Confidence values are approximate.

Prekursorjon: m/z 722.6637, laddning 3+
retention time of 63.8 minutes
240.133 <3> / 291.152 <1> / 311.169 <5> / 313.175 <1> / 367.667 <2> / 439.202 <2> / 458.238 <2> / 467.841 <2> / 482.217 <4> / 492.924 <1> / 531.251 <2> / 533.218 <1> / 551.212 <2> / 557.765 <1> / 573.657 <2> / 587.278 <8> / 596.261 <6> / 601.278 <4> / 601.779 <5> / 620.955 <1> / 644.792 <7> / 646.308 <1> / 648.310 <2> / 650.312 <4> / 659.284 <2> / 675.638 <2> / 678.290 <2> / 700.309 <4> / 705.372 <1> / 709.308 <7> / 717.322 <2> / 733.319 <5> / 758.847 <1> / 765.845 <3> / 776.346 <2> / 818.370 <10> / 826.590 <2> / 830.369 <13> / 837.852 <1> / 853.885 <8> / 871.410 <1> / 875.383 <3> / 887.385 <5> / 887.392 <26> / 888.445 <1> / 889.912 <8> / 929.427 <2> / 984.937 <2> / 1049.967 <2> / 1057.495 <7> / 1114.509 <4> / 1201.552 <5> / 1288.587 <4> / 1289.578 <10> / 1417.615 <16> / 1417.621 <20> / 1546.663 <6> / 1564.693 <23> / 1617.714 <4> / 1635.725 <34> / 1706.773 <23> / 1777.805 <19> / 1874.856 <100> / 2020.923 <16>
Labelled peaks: 482.217 [y3 +FC[Carbamidomethyl]R] | 596.261 [y4 +N] | 733.319 [y5 +H] | 830.369 [y6 +P] | 887.392 [y7 +G] | 1057.495 [y9 +GL] | 1114.509 [y10 +G] | 557.765 [y10 2+] | 1201.552 [y11 +S] | 601.278 [y11 2+] | 1288.587 [y12 +S] | 644.792 [y12 2+] | 1417.621 [y13 +E] | 709.308 [y13 2+] | 1564.693 [y14 +F] | 1635.725 [y15 +A] | 818.370 [y15 2+] | 1706.773 [y16 +A] | 853.885 [y16 2+] | 1777.805 [y17 +A] | 1874.856 [y18 +P] | 531.251 [b6] | 700.309 [y13-H2O 2+] | 1546.663 [y14-H2O] | 1617.714 [y15-H2O] | 929.427 [y18-NH3 2+] | 240.133 [internal-PAA] | 311.169 [internal-PAAA] | 458.238 [internal-PAAAF] | 587.278 [internal-PAAAFE] | 601.779 [y11 2+ isotope]
Leading candidate: GSFPAAAFESSGGLGPHNFC[Carbamidomethyl]R (0.99)
Modifications: carbamidomethylation on C20
Error: -2.6 ppm
Share of listed intensity explained: 78%
Bonds covered: 15 of 20
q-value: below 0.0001

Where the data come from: enzyme=trypsin. The mass spectrometer used for acquisition was timsTOF Pro.